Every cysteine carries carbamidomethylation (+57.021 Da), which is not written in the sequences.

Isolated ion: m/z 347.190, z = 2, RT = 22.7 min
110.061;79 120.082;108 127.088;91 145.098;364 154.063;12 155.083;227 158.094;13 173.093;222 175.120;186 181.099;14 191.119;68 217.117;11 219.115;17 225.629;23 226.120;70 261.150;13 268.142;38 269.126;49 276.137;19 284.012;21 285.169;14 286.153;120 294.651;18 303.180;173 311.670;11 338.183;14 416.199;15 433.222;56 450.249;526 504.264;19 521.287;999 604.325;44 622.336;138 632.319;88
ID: ATAFQR, almost certain, 99%
Modified residues: none | Formula: C30H48N10O9 | Calculated monoisotopic mass: 692.3606 Da | Source protein: E3 ubiquitin-protein ligase rififylin (RFFL, Q8WZ73) | Residues: 93-98 | Organism: Homo sapiens | Measured neutral mass: 692.365 Da
Matched peaks: y1 at 175.120, y2 at 303.180, y3 at 450.249, y4 at 521.287, y4++ at 261.150, y5 at 622.336, y5++ at 311.670, b2 at 173.093, y1-NH3 at 158.094, y2-H2O at 285.169, y2-NH3 at 286.153, y3-NH3 at 433.222, y4-NH3 at 504.264, y5-H2O at 604.325, b2-H2O at 155.083, b3-H2O at 226.120, a2 at 145.098, p-H2O++ at 338.183, internal AF-CO at 191.119, internal AF at 219.115, internal FQ at 276.137, imm(F) at 120.082

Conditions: Taxon: Homo sapiens. Protein cleavage by trypsin. These are HCD spectra.